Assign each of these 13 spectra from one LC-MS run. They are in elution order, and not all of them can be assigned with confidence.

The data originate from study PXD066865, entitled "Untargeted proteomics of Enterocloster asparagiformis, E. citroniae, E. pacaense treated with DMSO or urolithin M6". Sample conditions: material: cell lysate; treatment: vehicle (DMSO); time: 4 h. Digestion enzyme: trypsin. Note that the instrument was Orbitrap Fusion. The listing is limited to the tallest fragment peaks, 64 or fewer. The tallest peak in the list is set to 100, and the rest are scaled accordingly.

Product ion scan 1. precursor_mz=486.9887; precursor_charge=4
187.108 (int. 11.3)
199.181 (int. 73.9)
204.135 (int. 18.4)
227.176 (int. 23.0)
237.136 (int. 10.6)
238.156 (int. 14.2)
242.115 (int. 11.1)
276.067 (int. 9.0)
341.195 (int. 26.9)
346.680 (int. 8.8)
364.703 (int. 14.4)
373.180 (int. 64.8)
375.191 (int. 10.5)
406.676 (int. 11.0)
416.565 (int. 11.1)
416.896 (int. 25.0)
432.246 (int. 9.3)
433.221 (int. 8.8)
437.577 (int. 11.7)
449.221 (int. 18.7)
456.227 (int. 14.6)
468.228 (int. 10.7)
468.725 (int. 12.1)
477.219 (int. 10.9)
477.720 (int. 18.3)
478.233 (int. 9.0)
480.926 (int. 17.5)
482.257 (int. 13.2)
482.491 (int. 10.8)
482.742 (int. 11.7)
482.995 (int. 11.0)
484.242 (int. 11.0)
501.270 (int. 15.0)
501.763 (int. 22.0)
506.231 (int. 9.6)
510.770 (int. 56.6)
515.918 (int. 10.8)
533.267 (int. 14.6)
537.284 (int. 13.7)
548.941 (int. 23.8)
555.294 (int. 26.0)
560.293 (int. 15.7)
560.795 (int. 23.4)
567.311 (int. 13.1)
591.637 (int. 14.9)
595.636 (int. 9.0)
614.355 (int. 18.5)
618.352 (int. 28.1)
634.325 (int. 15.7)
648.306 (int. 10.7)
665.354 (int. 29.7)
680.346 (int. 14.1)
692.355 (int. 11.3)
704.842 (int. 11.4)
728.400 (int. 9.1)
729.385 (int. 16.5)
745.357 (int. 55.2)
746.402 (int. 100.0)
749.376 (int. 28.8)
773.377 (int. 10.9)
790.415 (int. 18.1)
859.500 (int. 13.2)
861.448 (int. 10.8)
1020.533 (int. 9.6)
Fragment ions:
187.11: y2-NH3+
204.14: y2+
341.20: y3+
346.68: y6++
375.19: y7++
406.68: b6++
456.23: y4+
482.26: y9++
482.49: p-H2O++++
482.74: p-NH3++++
483.00: p-NH3++++ M+1
501.76: y10-H2O++
510.77: y10++
515.92: y14+++
537.28: b4+
548.94: y15+++
555.29: y5+
567.31: y11++
692.36: y6+
704.84: y13++
749.38: y7+
773.38: y14++
1020.53: y10+
Putative IDs:
* NK[+58.0055]VHC[+58.0055]NIGTIGHVDHGK, 0.40
Observed mass: 1943.926 Da

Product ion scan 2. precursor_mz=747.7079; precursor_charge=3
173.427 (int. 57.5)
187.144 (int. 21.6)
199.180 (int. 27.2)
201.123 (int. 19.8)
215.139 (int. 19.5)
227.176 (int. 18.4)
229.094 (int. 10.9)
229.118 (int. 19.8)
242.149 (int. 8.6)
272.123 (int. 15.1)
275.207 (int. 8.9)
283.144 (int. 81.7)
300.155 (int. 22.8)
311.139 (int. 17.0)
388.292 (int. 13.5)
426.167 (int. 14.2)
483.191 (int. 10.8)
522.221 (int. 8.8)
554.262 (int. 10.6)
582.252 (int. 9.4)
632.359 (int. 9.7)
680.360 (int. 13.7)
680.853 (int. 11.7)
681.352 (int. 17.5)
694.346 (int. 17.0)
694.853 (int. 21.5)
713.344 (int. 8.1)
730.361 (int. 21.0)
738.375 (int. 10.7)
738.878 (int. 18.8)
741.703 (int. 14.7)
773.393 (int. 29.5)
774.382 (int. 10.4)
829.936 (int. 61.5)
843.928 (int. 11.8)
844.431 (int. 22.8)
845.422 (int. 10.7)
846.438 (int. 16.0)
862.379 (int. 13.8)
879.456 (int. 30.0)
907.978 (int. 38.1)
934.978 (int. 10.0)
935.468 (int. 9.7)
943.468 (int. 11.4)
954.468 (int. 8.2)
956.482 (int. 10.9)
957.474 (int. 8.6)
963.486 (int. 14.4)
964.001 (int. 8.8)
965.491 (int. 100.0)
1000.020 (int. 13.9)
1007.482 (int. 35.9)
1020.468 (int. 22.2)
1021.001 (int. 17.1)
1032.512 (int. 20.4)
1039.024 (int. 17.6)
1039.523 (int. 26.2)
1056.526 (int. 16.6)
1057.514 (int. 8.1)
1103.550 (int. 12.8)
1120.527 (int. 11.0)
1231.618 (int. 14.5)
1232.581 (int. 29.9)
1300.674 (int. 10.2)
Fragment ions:
201.12: int(EV-CO)
229.12: int(EV)
272.12: int(DGV)
275.21: y2+
283.14: a2+
300.16: int(IAD)
311.14: b2+
388.29: y3+
426.17: b3+
483.19: b4+
554.26: a5+
582.25: b5+
632.36: y5+
680.36: y13++
730.36: y6-NH3+
738.38: b15-H2O++
738.88: b15-H2O++ M+1
741.70: p-NH3+++
773.39: y15++
829.94: y16++
879.46: y17++
907.98: y18++
956.48: y19-H2O++
957.47: y8-H2O+
965.49: y19++
1032.51: y9+
1039.02: y20++
1039.52: y20++ M+1
1103.55: y10+
1120.53: b11-NH3+
1231.62: y12+
Putative IDs:
* YFDGVIADKGAAGEVDEDLKK picked at isotope +1, 0.99
Observed mass: 2240.102 Da (M+1 peak) | Residues the ladder does not order: A7-D8, G10-A11, G13-D16, E17-D18

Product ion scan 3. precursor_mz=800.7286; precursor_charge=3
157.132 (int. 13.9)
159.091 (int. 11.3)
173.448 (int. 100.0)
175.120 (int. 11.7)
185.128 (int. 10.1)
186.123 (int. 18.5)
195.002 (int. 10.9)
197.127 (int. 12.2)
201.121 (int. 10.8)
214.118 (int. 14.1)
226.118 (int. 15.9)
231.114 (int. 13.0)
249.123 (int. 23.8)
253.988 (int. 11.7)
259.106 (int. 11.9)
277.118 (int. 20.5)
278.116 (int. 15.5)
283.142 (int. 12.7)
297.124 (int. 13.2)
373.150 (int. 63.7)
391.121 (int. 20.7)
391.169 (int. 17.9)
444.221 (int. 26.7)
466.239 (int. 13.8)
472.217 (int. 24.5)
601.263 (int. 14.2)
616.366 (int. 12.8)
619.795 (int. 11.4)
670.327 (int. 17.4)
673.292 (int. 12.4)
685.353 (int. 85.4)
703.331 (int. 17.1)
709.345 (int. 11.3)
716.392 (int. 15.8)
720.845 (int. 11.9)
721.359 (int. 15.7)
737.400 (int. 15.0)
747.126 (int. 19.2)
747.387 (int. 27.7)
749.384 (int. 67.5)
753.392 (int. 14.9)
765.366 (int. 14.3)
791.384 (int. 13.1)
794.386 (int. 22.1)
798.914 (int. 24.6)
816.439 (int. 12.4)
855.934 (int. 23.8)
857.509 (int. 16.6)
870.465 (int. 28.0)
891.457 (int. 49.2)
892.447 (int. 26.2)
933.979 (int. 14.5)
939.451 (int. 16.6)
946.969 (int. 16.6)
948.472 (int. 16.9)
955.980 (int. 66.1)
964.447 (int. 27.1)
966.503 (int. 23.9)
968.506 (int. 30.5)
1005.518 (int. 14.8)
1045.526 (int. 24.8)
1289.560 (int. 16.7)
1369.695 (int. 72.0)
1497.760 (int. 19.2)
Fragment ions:
186.12: int(NV-CO)
214.12: int(NV)
226.12: int(PQ)
249.12: a2+
259.11: b2-H2O+
277.12: b2+
373.15: b3-H2O+
391.17: b3+
472.22: b4-H2O+
601.26: b5-H2O+
673.29: b6-NH3+
685.35: y11++
749.38: y13++
794.39: y6-NH3+
798.91: y14++
855.93: y15++
891.46: y16++
946.97: y17-H2O++
955.98: y17++
1005.52: y18++
1045.53: y8+
1369.70: y11+
1497.76: y13+
Putative IDs:
* EFNVEANVGAPQVAYK(+58.01)ETFTK, 0.30
Observed mass: 2399.164 Da

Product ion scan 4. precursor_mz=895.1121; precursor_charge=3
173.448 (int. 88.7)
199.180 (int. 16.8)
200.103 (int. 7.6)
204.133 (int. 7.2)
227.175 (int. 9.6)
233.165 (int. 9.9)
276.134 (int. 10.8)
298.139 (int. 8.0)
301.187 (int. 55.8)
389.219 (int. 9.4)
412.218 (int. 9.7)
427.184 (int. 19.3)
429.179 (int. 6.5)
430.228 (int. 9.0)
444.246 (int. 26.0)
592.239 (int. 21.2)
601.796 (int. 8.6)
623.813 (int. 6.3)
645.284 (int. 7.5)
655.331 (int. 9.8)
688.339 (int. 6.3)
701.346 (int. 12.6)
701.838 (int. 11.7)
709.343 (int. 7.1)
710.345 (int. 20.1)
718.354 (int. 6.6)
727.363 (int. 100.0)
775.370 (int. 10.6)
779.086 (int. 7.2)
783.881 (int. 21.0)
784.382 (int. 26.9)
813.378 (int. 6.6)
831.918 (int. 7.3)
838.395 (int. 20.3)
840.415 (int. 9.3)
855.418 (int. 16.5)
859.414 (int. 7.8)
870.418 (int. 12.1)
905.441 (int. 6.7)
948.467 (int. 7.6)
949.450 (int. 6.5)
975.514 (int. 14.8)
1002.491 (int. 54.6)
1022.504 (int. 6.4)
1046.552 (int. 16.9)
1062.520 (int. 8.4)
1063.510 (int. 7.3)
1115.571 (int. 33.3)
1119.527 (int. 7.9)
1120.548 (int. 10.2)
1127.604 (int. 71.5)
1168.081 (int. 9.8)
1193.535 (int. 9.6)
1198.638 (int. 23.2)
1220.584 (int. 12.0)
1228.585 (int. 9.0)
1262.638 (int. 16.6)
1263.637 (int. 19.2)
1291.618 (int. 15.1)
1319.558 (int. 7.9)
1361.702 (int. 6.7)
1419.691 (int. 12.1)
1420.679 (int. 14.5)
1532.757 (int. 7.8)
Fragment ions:
199.18: a2+
200.10: int(AQ)
204.13: y2+
227.18: b2+
276.13: int(QF)
298.14: int(PAE)
301.19: y3+
389.22: int(QFL)
412.22: y4-H2O+
427.18: int(PAEE)
430.23: y4+
601.80: b11-H2O++
701.35: b13-H2O++
701.84: b13-NH3++
709.34: y7-H2O+
710.35: b13++
727.36: y7+
775.37: b14-NH3++
783.88: b14++
784.38: b7-NH3+
831.92: b15-NH3++
838.40: y8-NH3+
840.42: b15++
855.42: y8+
905.44: b16-NH3++
948.47: b8+
1002.49: y9+
1062.52: b9+
1115.57: y10+
1119.53: b10+
1220.58: b11+
1262.64: y11+
1263.64: a12+
1291.62: b12+
1419.69: b13+
Putative IDs:
* LLSESRDFNGTAQFLFQPAEEPGK picked at isotope +2, 0.99
Observed mass: 2682.314 Da (M+2 peak) | Residues the ladder does not order: S3-F8, P18-E20, G23-K24

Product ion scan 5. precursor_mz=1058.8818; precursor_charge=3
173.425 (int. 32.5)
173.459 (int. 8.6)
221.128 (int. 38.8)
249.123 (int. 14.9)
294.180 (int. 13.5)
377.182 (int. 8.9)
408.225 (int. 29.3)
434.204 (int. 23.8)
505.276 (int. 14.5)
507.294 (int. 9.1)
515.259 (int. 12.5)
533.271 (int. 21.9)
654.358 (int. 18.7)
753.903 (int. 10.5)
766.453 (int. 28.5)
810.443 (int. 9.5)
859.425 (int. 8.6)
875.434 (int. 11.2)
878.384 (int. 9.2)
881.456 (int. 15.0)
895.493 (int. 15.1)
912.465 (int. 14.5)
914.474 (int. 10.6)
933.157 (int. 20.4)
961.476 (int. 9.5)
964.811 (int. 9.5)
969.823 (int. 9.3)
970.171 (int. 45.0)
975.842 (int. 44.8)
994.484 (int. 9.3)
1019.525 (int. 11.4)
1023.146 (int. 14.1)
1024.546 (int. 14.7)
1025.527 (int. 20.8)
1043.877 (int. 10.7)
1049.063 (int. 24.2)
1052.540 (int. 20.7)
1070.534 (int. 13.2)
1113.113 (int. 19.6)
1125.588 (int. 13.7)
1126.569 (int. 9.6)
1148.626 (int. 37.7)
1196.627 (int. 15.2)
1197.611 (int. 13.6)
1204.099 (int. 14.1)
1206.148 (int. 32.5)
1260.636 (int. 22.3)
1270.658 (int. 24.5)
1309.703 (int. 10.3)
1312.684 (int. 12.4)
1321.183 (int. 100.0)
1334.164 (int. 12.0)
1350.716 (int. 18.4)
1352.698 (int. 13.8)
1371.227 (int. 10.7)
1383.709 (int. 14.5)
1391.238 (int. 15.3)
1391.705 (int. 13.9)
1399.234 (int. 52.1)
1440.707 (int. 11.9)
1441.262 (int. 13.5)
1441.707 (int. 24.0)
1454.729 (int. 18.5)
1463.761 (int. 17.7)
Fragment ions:
221.13: a2+
249.12: b2+
294.18: y2+
377.18: b3+
408.23: y3+
434.20: b4+
505.28: a5+
507.29: y4+
515.26: b5-H2O+
533.27: b5+
654.36: y5+
753.90: y13++
810.44: y14++
878.38: b8+
912.47: b16++
933.16: y25+++
975.84: y26+++
1025.53: b18++
1049.06: y18++
1052.54: p-H2O+++
1113.11: y19++
1148.63: y20++
1197.61: y21-NH3++
1204.10: b22++
1206.15: y21++
1260.64: b23++
1270.66: y22++
1312.68: y23-NH3++
1321.18: y23++
1334.16: b24++
1350.72: y12+
1383.71: b25++
1391.71: b13+
1399.23: y25++
1440.71: b26++
1454.73: y26-NH3++
Putative IDs:
* TFQGVTEDAKNTVYLRPETAQGIFVNFK picked at isotope +1, 0.99
Observed mass: 3173.624 Da (M+1 peak) | Residues the ladder does not order: T1-F2, N11-V13, P17-E18, T19-G22, F27-K28

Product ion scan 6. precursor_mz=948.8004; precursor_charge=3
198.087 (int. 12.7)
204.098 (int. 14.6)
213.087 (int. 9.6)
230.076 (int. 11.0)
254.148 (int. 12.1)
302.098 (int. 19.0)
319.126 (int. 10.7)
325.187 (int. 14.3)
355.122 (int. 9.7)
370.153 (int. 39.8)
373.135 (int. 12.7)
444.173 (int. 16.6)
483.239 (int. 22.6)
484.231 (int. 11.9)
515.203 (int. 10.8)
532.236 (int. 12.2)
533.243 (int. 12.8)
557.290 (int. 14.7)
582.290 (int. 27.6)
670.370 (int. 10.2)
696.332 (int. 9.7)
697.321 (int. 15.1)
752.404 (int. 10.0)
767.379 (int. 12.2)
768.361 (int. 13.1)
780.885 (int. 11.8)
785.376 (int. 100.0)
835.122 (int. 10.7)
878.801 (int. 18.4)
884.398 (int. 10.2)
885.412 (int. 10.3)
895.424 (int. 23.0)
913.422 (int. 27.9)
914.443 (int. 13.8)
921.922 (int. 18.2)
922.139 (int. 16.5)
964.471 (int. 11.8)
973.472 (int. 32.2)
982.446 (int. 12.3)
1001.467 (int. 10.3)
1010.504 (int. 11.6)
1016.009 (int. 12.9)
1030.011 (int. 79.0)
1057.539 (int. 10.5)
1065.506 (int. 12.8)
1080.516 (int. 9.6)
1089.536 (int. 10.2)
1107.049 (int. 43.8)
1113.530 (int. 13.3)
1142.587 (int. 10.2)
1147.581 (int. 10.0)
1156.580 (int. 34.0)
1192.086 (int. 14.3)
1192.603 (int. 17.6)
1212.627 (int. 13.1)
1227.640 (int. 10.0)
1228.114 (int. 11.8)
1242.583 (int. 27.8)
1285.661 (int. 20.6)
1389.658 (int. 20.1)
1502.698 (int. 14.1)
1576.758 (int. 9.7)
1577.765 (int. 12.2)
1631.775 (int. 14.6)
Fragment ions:
204.10: y2+
230.08: int(DN)
254.15: int(PGV)
302.10: y3-NH3+
319.13: y3+
325.19: int(PGVA)
370.15: b3+
373.14: y4-NH3+
444.17: y5-NH3+
483.24: b4+
515.20: y6-NH3+
532.24: y6+
533.24: y6+ M+1
767.38: y9-H2O+
768.36: y9-NH3+
895.42: b10-H2O+
913.42: b10+
964.47: b19-H2O++
973.47: b19++
982.45: b11-H2O+
1030.01: b20++
1107.05: b22++
1113.53: b12+
1147.58: b23-H2O++
1156.58: b23++
1192.09: b24++
1212.63: y13+
1227.64: b25++
1242.58: b13+
1389.66: b14+
1631.78: b16+
Putative IDs:
* MTHISTGGGASLEFLEGKELPGVAAADNA picked at isotope +1, 0.99
Observed mass: 2843.379 Da (M+1 peak) | Residues the ladder does not order: M1-H3, S5-A10, S11-L12, L15-E16, G17-E19, P21-G22, N28-A29

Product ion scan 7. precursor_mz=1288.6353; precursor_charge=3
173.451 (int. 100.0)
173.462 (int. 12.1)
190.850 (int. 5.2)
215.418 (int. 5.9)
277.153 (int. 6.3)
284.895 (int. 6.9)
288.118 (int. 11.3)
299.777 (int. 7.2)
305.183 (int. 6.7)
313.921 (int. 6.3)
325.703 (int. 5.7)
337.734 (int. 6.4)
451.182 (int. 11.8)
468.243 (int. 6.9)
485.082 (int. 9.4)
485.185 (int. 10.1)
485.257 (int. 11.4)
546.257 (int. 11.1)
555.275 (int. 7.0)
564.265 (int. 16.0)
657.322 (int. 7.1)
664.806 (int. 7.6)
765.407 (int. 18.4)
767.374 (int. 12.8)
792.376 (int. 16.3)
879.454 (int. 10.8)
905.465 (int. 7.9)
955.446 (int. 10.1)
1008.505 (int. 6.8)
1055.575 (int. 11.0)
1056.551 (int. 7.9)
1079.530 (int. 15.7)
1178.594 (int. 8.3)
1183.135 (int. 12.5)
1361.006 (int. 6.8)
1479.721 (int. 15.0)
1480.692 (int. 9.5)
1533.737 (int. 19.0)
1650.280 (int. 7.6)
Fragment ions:
277.15: int(YI)
288.12: b3+
305.18: y3+
451.18: b4+
468.24: y4+
546.26: b5-H2O+
555.28: y5+
564.27: b5+
765.41: y7+
767.37: y14++
792.38: b7+
879.45: y8+
905.47: b8+
1008.51: y9+
1079.53: y10+
1178.59: y11+
1479.72: y30++
1533.74: y14+
Putative IDs:
* TADYIIDIGPEGGDKGGTVIAQGTPEEVAENPISYTGK picked at isotope +1, 0.90
Observed mass: 3862.884 Da (M+1 peak) | Residues the ladder does not order: T1-D3, I6-D7, G9-T24, P25-E27, P32-I33, T36-K38

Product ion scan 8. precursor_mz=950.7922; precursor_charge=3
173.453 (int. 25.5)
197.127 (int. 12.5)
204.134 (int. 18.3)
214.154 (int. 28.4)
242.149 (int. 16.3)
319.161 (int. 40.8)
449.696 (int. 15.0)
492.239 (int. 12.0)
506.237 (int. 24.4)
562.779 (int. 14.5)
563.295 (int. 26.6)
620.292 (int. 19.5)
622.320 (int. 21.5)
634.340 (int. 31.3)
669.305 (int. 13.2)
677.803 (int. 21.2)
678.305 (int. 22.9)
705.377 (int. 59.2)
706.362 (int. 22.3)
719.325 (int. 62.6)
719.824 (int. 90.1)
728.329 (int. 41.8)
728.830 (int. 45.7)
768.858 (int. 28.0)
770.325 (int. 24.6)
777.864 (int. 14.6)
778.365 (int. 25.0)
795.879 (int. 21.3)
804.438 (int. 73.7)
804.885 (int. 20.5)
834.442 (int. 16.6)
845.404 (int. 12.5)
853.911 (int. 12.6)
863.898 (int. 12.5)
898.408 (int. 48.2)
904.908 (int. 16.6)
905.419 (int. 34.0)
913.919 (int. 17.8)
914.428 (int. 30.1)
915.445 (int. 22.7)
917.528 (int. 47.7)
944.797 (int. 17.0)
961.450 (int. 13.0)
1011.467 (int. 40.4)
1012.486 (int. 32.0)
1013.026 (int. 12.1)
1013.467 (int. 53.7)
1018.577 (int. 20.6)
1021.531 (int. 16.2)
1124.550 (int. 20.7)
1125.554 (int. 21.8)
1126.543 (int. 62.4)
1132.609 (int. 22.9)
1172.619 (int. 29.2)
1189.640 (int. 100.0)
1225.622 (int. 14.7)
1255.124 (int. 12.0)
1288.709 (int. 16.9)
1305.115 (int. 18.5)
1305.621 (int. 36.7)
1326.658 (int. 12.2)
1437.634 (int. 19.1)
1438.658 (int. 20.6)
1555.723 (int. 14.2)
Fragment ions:
204.13: y2+
214.15: a2+
242.15: b2+
319.16: y3+
622.32: y6+
669.31: b6-NH3+
804.89: b15-NH3++
853.91: b16-H2O++
898.41: y17-NH3++
944.80: p-H2O+++
1013.47: y9+
1021.53: b9-NH3+
1126.54: y10+
1225.62: y11+
1305.12: y24++
1305.62: y24++ M+1
1326.66: y12+
Putative IDs:
* QITVEDRPVADGDQTVIDFEGFVDGK, 0.90
Observed mass: 2849.355 Da | Residues the ladder does not order: Q1-I2, T3-Q14, D18-E20, G21-V23, G25-K26

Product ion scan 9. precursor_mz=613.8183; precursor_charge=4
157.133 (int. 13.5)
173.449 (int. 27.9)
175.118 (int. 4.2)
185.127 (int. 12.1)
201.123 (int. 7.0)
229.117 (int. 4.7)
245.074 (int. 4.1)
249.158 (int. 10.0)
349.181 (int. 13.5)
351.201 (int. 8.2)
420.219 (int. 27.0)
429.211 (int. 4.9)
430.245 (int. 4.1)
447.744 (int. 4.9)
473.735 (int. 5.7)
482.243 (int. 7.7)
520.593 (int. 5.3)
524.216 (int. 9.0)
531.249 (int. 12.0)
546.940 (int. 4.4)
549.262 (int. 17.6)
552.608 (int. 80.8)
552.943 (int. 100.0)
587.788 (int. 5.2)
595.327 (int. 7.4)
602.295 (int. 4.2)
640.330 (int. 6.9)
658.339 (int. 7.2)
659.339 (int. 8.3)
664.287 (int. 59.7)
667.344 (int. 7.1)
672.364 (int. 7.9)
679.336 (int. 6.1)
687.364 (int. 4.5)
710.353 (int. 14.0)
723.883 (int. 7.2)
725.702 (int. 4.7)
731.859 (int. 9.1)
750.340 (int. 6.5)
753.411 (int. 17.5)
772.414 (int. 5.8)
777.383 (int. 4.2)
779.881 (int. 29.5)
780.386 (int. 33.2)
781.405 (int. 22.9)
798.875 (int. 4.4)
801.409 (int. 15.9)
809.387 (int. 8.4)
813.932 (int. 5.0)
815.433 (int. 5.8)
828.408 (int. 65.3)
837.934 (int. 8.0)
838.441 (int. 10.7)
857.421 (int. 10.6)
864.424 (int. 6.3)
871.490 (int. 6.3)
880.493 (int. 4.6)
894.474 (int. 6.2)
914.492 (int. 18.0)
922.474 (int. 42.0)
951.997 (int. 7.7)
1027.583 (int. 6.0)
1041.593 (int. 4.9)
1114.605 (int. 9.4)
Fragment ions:
175.12: y1+
249.16: a2+
349.18: y3+
420.22: y4+
531.25: y5-H2O+
549.26: y5+
640.33: int(PDKAID)
658.34: b11-H2O++
664.29: y6+
667.34: b11++
723.88: b12++
725.70: y19+++
777.38: y7+
781.41: b13++
809.39: b6+
837.93: b14++
838.44: b14++ M+1
894.47: b15++
922.47: b7+
952.00: b16++
Putative IDs:
* YINDRFLPDKAIDLIDEASSR picked at isotope +1, 0.99
Observed mass: 2451.244 Da (M+1 peak) | Residues the ladder does not order: Y1-I2, N3-F6, P8-A11

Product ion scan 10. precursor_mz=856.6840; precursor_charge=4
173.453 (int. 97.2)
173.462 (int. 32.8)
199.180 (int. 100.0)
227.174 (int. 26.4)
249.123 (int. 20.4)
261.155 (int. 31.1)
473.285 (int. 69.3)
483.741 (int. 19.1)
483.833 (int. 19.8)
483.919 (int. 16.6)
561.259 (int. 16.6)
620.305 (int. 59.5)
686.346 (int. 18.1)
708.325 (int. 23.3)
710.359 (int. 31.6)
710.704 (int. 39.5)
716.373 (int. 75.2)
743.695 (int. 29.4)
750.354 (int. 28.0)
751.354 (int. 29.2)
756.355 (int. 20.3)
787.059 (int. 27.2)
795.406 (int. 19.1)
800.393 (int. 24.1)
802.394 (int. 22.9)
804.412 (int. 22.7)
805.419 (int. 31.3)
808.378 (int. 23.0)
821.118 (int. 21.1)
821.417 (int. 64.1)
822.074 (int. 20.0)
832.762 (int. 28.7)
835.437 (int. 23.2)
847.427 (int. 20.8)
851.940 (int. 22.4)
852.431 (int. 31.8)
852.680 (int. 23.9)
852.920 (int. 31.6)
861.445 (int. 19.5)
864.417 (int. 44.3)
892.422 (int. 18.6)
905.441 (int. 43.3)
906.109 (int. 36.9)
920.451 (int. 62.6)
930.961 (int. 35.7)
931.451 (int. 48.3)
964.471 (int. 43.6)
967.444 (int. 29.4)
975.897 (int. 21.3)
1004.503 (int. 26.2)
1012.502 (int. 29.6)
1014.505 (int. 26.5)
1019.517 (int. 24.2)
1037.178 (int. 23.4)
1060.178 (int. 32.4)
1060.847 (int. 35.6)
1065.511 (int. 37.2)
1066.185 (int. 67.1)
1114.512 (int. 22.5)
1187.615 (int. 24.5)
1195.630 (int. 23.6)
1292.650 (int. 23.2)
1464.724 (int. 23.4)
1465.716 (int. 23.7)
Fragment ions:
199.18: a2+
227.17: b2+
261.16: y3+
620.31: y6+
750.35: y14++
805.42: y8+
851.94: p-H2O++++
864.42: y16++
905.44: y17-NH3++
920.45: y9+
964.47: y18++
1019.52: y10+
1037.18: y29+++
1066.19: y30+++
1195.63: b11+
Putative IDs:
* LLSVEDRPVADGDKTVIDFEGFVDGKPFDGGK picked at isotope +1, 0.90
Observed mass: 3422.707 Da (M+1 peak) | Residues the ladder does not order: V4-D11, G12-K14, T15-V16, I17-D18, F19-F22, G25-K26, P27-D29, G30-K32

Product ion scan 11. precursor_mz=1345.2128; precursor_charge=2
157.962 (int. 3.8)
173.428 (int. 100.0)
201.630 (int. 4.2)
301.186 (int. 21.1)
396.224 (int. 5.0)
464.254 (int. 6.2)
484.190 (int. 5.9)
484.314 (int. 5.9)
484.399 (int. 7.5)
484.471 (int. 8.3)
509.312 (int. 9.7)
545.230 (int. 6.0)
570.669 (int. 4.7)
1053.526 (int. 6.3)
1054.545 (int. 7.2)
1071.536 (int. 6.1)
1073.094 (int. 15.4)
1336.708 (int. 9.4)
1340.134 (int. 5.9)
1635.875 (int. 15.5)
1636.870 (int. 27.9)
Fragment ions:
301.19: y3+
464.25: y4+
545.23: b5+
1053.53: b10+
1635.88: y15+
1636.87: y15+ M+1
Putative IDs:
* VGNC[+58.0055]LPLANIPVGAQIHNIELYPGK picked at isotope +1, 0.55
Observed mass: 2688.411 Da (M+1 peak)

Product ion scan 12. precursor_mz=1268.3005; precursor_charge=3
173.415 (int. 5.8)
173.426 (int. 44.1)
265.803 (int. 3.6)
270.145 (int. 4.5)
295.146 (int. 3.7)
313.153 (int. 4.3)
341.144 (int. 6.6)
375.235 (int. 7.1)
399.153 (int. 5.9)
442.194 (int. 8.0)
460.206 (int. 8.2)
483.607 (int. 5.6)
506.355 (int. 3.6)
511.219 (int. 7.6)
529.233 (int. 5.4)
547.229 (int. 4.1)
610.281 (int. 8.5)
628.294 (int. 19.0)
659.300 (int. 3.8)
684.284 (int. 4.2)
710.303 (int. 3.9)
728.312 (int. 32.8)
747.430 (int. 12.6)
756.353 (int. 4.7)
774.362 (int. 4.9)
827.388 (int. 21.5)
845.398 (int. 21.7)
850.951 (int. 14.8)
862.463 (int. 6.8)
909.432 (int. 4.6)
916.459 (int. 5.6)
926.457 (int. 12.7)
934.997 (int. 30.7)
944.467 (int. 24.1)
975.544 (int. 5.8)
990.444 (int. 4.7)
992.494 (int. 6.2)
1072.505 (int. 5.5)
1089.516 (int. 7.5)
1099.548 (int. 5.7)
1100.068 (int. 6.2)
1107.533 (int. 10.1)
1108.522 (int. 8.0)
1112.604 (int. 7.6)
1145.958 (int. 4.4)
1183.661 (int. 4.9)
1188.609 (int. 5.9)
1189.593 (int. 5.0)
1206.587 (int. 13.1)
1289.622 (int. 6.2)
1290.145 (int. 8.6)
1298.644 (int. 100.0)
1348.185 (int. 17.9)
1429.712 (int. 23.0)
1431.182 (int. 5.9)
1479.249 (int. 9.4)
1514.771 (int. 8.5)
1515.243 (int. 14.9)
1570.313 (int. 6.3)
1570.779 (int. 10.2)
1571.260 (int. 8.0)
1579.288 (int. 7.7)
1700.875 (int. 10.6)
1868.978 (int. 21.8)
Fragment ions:
270.15: int(PAT)
341.14: b4-H2O+
375.24: y3+
399.15: int(PADD)
442.19: b5-H2O+
460.21: b5+
547.23: b6+
628.29: b7-H2O+
747.43: y7+
756.35: b8-H2O+
774.36: b8+
827.39: b9-H2O+
845.40: b9+
850.95: y16++
862.46: y8+
926.46: b10-H2O+
935.00: y18++
944.47: b10+
975.54: y9+
1089.52: b11-H2O+
1107.53: b11+
1112.60: y10+
1206.59: b12+
1290.15: y25-NH3++
1298.64: y25++
1348.19: y26++
1429.71: y27++
1479.25: y28++
1514.77: y29++
1700.88: y16+
1868.98: y18+
Putative IDs:
* N(+0.98)GSVTSVQAVYVPADDLTDPAPATTFAHLDATTVLSR picked at isotope +1, 0.90
Observed mass: 3801.880 Da (M+1 peak) | Residues the ladder does not order: N1-T5, V7-Q8, P13-D19, P20-A21, P22-A27, A31-V34, L35-R37

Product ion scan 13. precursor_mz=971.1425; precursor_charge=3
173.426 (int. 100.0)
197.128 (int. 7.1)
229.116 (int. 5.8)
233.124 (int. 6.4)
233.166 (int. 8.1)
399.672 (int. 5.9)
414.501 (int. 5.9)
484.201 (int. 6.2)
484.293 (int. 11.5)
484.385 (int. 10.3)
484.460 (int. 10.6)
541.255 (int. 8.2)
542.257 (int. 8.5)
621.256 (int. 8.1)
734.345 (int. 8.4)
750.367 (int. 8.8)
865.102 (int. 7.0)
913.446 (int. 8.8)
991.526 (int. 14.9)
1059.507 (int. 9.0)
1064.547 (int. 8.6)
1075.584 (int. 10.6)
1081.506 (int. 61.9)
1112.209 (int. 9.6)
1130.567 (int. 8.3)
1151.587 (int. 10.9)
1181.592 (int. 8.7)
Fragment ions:
541.26: y9++
621.26: b6+
734.35: b7+
750.37: y6+
1081.51: y9+
Putative IDs:
* ADAEAYLGEPVTEAVITVPAYFNDAQR picked at isotope +1, 0.60
Observed mass: 2910.406 Da (M+1 peak)